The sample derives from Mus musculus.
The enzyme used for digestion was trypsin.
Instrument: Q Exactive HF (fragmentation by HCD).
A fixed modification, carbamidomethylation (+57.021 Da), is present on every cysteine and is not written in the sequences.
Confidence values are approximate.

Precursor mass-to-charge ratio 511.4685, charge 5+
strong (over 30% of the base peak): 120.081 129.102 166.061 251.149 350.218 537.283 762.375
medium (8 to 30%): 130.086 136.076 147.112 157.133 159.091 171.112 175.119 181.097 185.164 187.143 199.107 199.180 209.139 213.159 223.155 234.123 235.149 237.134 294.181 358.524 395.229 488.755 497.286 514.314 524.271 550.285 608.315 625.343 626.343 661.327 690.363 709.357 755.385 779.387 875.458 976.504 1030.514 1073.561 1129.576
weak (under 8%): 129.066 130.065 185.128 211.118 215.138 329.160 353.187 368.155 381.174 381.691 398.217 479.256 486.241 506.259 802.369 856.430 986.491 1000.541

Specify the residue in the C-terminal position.
That is lysine (K).

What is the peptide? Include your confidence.
IHVFQFARPPGETPTLTHETFK (confidence 0.99)

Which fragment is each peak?
y_1 +K = 147.112, y_2 +F = 294.181, y_3 +T = 395.229, y_4 +E = 524.271, y_5 +H = 661.327, y_6 +T = 762.375, y_6^2+ = 381.691, y_7 +L = 875.458, y_8 +T = 976.504, y_8^2+ = 488.755, y_9 +P = 1073.561, y_9^2+ = 537.283, y_9^3+ = 358.524, b_2 +IH = 251.149, b_3 +V = 350.218, b_4 +F = 497.286, b_5 +Q = 625.343, b_12^2+ = 690.363, y_1-H2O = 129.102, y_1-NH3 = 130.086, y_4-H2O = 506.259, b_5-NH3 = 608.315, b_6-NH3 = 755.385, a_2 = 223.155, internal TP-CO = 171.112, internal TP-H2O = 181.097, internal TL-CO = 187.143, internal TP = 199.107, internal HV-CO = 209.139, internal TL = 215.138, internal HV = 237.134, internal THE = 368.155, internal PPGE = 381.174, imm(F) = 120.081

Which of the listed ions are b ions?
b2, b3, b4, b5 and b12.